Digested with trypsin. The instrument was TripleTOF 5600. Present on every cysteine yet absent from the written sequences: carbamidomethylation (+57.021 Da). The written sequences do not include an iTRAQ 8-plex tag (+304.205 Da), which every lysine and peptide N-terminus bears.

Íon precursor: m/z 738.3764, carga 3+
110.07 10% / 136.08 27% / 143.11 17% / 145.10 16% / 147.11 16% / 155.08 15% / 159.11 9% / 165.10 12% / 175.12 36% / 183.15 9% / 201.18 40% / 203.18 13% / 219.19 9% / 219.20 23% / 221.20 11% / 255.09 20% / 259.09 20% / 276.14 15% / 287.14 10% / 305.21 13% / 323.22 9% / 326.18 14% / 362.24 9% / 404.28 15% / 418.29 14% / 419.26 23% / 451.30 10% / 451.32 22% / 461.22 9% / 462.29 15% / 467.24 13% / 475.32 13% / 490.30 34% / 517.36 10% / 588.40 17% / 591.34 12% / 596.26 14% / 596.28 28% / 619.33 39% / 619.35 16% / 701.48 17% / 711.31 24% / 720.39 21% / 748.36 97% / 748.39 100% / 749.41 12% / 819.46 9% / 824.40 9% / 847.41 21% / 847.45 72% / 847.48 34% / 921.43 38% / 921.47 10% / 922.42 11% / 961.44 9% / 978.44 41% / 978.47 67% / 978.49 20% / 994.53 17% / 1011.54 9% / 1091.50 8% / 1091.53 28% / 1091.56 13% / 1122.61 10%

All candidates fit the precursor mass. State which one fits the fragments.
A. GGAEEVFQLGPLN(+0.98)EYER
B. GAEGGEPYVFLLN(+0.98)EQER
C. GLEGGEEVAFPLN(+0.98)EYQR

A, GGAEEVFQLGPLN(+0.98)EYER.

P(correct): 95%
Annotated peaks:
m/z 136.08: Y immonium
m/z 175.12: y1
m/z 287.14: y2-NH3
m/z 362.24: b1
m/z 419.26: b2
m/z 461.22: y7++
m/z 462.29: a3
m/z 490.30: b3
m/z 591.34: a4
m/z 596.26: y4
m/z 619.33: b4
m/z 748.39: b5
m/z 819.46: a6
m/z 847.45: b6
m/z 921.43: y7
m/z 961.44: y8-NH3
m/z 978.47: y8
m/z 994.53: b7
m/z 1091.53: y9